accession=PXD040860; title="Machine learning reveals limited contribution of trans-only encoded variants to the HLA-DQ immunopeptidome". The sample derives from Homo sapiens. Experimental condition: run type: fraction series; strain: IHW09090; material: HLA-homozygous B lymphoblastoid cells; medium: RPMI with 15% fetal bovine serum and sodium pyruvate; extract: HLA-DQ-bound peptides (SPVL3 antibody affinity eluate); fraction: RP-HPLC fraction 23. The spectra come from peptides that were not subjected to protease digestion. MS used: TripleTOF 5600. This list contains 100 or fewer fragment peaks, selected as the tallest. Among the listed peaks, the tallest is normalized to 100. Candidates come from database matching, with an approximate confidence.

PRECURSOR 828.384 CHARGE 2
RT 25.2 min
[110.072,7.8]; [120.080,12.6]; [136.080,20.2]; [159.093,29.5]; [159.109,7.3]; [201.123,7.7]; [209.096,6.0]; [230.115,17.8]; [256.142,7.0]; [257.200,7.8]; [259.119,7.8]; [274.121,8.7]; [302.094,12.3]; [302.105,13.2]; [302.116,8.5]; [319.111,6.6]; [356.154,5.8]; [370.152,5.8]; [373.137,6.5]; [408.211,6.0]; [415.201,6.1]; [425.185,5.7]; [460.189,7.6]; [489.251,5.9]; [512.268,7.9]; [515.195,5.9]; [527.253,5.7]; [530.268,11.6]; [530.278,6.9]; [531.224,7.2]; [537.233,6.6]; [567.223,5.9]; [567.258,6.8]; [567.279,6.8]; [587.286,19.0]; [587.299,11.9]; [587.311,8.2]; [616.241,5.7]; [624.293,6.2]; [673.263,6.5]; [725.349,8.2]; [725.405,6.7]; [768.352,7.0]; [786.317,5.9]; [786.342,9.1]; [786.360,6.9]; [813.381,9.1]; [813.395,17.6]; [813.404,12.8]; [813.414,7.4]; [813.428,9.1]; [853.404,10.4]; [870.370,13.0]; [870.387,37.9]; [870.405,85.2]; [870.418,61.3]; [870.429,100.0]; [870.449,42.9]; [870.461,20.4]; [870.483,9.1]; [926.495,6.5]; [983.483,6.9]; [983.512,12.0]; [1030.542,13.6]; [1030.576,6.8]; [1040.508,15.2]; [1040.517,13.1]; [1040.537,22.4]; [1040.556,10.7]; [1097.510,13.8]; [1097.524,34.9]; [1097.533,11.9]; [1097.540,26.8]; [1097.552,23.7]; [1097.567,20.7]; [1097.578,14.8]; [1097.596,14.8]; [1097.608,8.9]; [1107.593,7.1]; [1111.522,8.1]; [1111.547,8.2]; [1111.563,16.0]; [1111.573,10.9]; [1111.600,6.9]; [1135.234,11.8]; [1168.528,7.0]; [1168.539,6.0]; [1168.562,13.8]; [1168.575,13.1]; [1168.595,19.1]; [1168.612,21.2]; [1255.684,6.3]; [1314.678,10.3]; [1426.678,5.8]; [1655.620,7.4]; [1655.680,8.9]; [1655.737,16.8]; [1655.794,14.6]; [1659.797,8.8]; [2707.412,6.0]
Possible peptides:
  GEDWAGGLPWGGRSPGG	very high
Formula: C73H102N22O23 | Bond coverage: 9 of 16 | Protein match: Interleukin-21 receptor (IL21R, Q9HBE5) | Order not shown by the fragments: G1-D3, P9-W10, G12-S14, P15-G17
Peak labels: 159.093 [imm(W)]; 230.115 [y3]; 302.094 [b3]; 512.268 [y6-H2O]; 530.268 [y6]; 587.286 [y7]; 616.241 [b6]; 673.263 [b7]; 786.342 [b8]; 853.404 [y9-NH3]; 870.418 [y9]; 983.512 [y10]; 1040.537 [y11]; 1097.552 [y12]; 1168.595 [y13]; 1426.678 [b14]